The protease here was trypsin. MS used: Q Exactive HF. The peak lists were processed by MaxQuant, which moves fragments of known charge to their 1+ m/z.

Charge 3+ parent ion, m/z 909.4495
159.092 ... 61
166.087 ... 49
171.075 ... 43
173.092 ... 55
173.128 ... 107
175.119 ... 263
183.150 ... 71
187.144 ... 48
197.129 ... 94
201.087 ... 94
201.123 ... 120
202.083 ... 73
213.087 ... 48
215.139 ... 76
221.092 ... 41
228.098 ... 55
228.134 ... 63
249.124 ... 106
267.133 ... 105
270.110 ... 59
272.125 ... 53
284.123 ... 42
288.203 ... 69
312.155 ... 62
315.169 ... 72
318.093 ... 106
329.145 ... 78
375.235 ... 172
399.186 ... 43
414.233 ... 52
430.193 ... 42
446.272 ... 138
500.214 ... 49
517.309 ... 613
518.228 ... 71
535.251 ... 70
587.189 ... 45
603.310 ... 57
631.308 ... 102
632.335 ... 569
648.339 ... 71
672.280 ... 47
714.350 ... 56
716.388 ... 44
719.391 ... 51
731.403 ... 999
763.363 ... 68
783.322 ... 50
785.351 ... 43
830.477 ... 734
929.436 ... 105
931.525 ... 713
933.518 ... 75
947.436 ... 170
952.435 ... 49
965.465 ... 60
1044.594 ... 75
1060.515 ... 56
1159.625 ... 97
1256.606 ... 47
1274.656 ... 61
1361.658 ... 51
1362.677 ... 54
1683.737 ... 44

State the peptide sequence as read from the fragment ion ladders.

The precursor has m/z 909.4495 and charge 3+, which gives a neutral mass of 2725.327 Da.

y ladder (C-terminus first), start = water + proton (19.018):
y1 175.119: +156.101 = R
y2 288.203: +113.084 = L/I
y3 375.235: +87.032 = S
y4 446.272: +71.037 = A
y5 517.309: +71.037 = A
y6 632.335: +115.026 = D
y7 731.403: +99.068 = V
y8 830.477: +99.074 = V
y9 931.525: +101.048 = T
y10 1044.594: +113.069 = L/I
y11 1159.625: +115.031 = D
y12 1274.656: +115.031 = D
End of the y ladder to MH+: 1451.68 = an unread stretch

For the b series, read from the N-terminus and start from a proton (1.007):
b2 221.092: +220.085 = a gap consistent with G + Y
b? 535.251: +314.159 = a gap consistent with K + W
b? 648.339: +113.088 = L/I
b? 763.363: +115.024 = D
b? 965.465: +202.102 = tentatively T + T

The complement of y 1274.656 lies 487.22 from b 965.465: an unread stretch

These singly charged ions give only part of the sequence: (220.085 Da)(314.159 Da)LD(202.102 Da)(487.22 Da)DDLTVVDAASLR. Read L as L or I.

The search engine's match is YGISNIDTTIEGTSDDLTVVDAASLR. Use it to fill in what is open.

YG accounts for the 220.085 gap (calc. 220.085).
ISN accounts for the 314.159 gap (calc. 314.159).
TT accounts for the 202.102 gap (calc. 202.095).
IEGTS accounts for the 487.22 gap (calc. 487.228).
Total: 2725.329 Da calculated, 2725.327 Da from the precursor.

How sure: near certain, 99%
Peaks accounted for: int. IS-CO at 173.128, y1 at 175.119, int. TI-CO at 187.144, int. TI-H2O at 197.129, int. IS at 201.123, int. SN at 202.083, int. TI at 215.139, b2 at 221.092, int. NI at 228.134, y2 at 288.203, int. ISN at 315.169, int. SDD at 318.093, y3 at 375.235, int. SNID at 430.193, y4 at 446.272, y5 at 517.309, b5-NH3 at 518.228, b5 at 535.251, b6-NH3 at 631.308, y6 at 632.335, b6 at 648.339, y7 at 731.403, b7 at 763.363, y8 at 830.477, y9 at 931.525, b9 at 965.465, y10 at 1044.594, y11 at 1159.625, y12 at 1274.656